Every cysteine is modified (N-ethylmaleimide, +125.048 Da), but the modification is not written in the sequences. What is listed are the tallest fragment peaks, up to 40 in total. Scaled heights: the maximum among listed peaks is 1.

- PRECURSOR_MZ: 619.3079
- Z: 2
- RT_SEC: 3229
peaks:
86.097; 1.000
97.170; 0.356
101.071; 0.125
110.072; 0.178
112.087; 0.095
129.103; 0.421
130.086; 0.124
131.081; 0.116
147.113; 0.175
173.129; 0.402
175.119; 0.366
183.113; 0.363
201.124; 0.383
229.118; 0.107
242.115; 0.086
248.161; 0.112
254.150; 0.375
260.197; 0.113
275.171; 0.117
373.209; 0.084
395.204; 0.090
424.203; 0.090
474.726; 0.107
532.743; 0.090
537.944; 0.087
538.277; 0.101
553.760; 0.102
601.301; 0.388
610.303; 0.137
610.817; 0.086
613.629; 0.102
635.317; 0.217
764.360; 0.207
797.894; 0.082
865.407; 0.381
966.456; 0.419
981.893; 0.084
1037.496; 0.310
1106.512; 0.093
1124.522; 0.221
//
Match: LSATTETMQGAK
Conf.: 99%
Competing matches: none
PTMs: none
Molecular formula: C50H88N14O20S
Calculated monoisotopic mass: 1236.6020 Da
Intensity explained: 69%
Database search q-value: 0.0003
Protein: LD42916p (Dmel\CG7806, Q9VLP5)
Residues: 468-479
Order not fixed by the main ion series: T7-Q9, G10-A11
Fragment matches: {"immonium L/I": 86.10, "y1-H2O": 129.10, "y9": 966.46, "a2": 173.13, "b2": 201.12, "y8": 865.41, "b3-H2O": 254.15, "b2-H2O": 183.11, "y10": 1037.50, "y11": 1124.52, "y6": 635.32, "y7": 764.36, "y1": 147.11, "p-H2O 2+": 610.30, "immonium Q": 101.07, "y1-NH3": 130.09, "y3": 275.17, "y9-H2O 2+": 474.73, "y11-H2O 2+": 553.76, "y11-H2O": 1106.51, "y8-H2O 2+": 424.20, "b4": 373.21}

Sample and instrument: The material is from Drosophila melanogaster. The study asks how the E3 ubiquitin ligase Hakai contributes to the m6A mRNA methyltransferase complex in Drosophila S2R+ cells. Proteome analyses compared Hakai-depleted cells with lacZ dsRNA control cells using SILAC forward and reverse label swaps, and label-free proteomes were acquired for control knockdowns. Sample conditions: strain: S2R+; material: cells; genotype: control knockdown (lacZ dsRNA). Digestion: trypsin. MS/MS on Q Exactive Plus, fragmentation by HCD.